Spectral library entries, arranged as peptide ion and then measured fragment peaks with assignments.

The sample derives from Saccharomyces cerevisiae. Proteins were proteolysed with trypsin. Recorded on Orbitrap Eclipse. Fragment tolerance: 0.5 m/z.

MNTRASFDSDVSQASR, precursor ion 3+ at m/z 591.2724
573.8 1.00 [b(5)+]
572.9 0.52
555.0 0.22 [b(10)-NH3++]
573.2 0.21
556.0 0.21
574.4 0.21
575.2 0.17
582.6 0.14
505.2 0.07
493.1 0.07
461.1 0.05 [y(4)+]
801.4 0.05
672.0 0.05
765.9 0.04
879.3 0.04
802.9 0.04
824.6 0.04
462.5 0.04 [b(8)++]
776.5 0.04
303.3 0.04
818.4 0.04
880.3 0.03
645.1 0.03
725.2 0.03
748.3 0.03
830.5 0.03
729.6 0.03
761.8 0.03
300.2 0.03
747.1 0.03
449.2 0.03
829.3 0.03
381.2 0.03
327.1 0.03
687.3 0.02
904.9 0.02
679.7 0.02
933.4 0.02
262.2 0.02 [y(2)+]
263.1 0.02
878.3 0.02
354.2 0.02
399.2 0.02
879.8 0.02
895.7 0.02
400.9 0.02
355.0 0.02
331.2 0.02
347.2 0.02
1051.6 0.01
964.5 0.01
184.1 0.01
944.8 0.01
936.1 0.01
968.9 0.01
1006.3 0.01
274.1 0.01
983.5 0.01
1111.2 0.01
1172.4 0.01
Probability correct: 0.98

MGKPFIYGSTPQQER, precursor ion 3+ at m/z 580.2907
568.9 1.00
568.2 0.43
657.4 0.43 [y(5)+]
532.7 0.16 [b(10)-H2O++]
329.1 0.16 [y(5)++]
658.4 0.15 [y(5)+ M+1]
541.8 0.15 [b(10)++]
533.9 0.14
533.2 0.13
542.3 0.12
562.4 0.07
764.9 0.05
674.4 0.05 [b(6)+]
837.5 0.05 [b(7)+]
419.2 0.04 [b(7)++]
1082.6 0.04 [b(10)+]
804.4 0.04 [y(14)++]
379.6 0.04
329.7 0.04
765.4 0.04
1083.5 0.04 [b(10)+ M+1]
659.3 0.03
405.2 0.03
902.4 0.03 [y(8)+]
758.4 0.03 [y(6)+]
491.2 0.03 [b(9)++]
359.2 0.03
447.7 0.03 [b(8)++]
804.9 0.03
675.3 0.03 [b(6)+ M+1]
448.2 0.03
418.3 0.02
894.5 0.02 [b(8)+]
795.5 0.02 [y(14)-H2O++]
903.4 0.02 [y(8)+ M+1]
451.6 0.02
716.3 0.02
759.4 0.02
838.5 0.02 [b(7)+ M+1]
702.3 0.02
845.5 0.02 [y(7)+]
673.4 0.02
665.3 0.02
358.2 0.02
916.5 0.02
829.4 0.01
725.4 0.01
636.5 0.01
331.2 0.01
981.5 0.01 [b(9)+]
244.1 0.01
304.1 0.01 [y(2)+]
982.5 0.01
Probability correct: 0.99

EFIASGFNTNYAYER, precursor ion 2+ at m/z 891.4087
706.4 1.00
763.3 0.34
764.3 0.32
656.3 0.21
1321.6 0.16 [y(11)+]
873.4 0.15
674.3 0.15
874.4 0.13
1030.4 0.13 [y(8)+]
1234.4 0.12 [y(10)+]
1001.3 0.12
873.9 0.12
1235.5 0.11 [y(10)+ M+1]
877.4 0.11
538.2 0.10 [y(4)+]
1000.3 0.09
433.2 0.09 [a(4)+]
1002.3 0.09
557.3 0.08
1019.4 0.08
753.9 0.08 [y(13)++]
676.3 0.08
1031.3 0.08 [y(8)+ M+1]
1322.4 0.08 [y(11)+ M+1]
765.3 0.08
677.3 0.08
488.2 0.07
856.4 0.07
876.3 0.07
1392.6 0.07 [y(12)+]
752.2 0.07 [b(7)+]
882.4 0.07 [precursor-H2O++]
743.4 0.07
1020.4 0.07
990.4 0.07
1177.4 0.06 [y(9)+]
575.3 0.06
753.3 0.06
843.2 0.06
917.4 0.05
389.1 0.05
1393.5 0.05 [y(12)+ M+1]
815.3 0.05 [y(6)+]
467.2 0.05 [y(3)+]
916.4 0.05 [y(7)+]
1244.4 0.04 [b(11)+]
1323.5 0.04
1236.6 0.04
1350.3 0.04
1304.5 0.04 [y(11)-NH3+]
1081.5 0.03 [b(10)+]
1332.4 0.03
1227.5 0.03 [b(11)-NH3+]
1245.4 0.03 [b(11)+ M+1]
619.3 0.03
620.3 0.03
548.1 0.03 [b(5)+]
1106.4 0.03
1554.7 0.03
372.2 0.03 [b(3)-H2O+]
1178.3 0.03 [y(9)+ M+1]
558.1 0.03
1315.5 0.03 [b(12)+]
446.2 0.03
Probability correct: 0.99